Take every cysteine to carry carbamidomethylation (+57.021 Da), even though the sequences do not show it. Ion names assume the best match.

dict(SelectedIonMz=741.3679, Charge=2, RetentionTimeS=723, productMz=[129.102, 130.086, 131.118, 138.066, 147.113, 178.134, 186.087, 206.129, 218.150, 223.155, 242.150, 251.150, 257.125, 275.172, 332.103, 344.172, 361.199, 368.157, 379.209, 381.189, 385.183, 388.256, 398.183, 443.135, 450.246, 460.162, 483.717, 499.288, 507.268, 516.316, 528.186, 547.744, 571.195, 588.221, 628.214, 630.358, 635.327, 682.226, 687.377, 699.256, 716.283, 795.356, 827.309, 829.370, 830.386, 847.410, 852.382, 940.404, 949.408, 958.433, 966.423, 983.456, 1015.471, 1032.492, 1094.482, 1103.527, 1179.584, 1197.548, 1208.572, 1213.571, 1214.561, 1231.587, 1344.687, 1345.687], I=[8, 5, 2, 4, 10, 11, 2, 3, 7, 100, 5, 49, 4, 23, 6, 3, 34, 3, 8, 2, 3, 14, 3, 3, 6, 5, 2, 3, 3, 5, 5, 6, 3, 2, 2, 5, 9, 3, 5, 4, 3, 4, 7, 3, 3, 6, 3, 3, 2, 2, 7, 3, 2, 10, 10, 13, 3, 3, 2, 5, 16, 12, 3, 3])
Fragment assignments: 129.102 = y1-H2O, 130.086 = y1-NH3, 147.113 = y1, 186.087 = internal-GQ, 218.150 = y2, 223.155 = a2, 242.150 = internal-LQ, 251.150 = b2, 257.125 = internal-QAG, 275.172 = y3, 332.103 = internal-CGN, 361.199 = b3-H2O, 379.209 = b3, 385.183 = internal-QAGQ, 388.256 = y4, 398.183 = b7^2, 450.246 = b4, 460.162 = internal-QCGN, 483.717 = b9^2, 499.288 = y5-NH3, 507.268 = b5, 516.316 = y5, 547.744 = b10^2, 630.358 = y6, 635.327 = b6, 687.377 = y7, 795.356 = b7, 830.386 = y8-NH3, 847.410 = y8, 852.382 = b8, 966.423 = b9, 1015.471 = y10-NH3, 1032.492 = y10, 1094.482 = b10, 1103.527 = y11, 1214.561 = y12-NH3, 1231.587 = y12
Best hit: HLQAGQCGNQIGAK
How sure: low, 50%
Close rivals: HIQAGQCGNQIGAK [low, 50%]
These differ only by I and L, which have the same mass.
Measured neutral mass: 1480.721 Da

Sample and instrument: The sample was prepared from Homo sapiens. Conditions of this sample: clinical group: histologically normal; time: adult; material: monocytes; extract: basic reversed-phase peptide fractionation; method: basic reversed-phase fractionation, LTQ Orbitrap Elite; fraction: 25. Peptide fragmentation: HCD.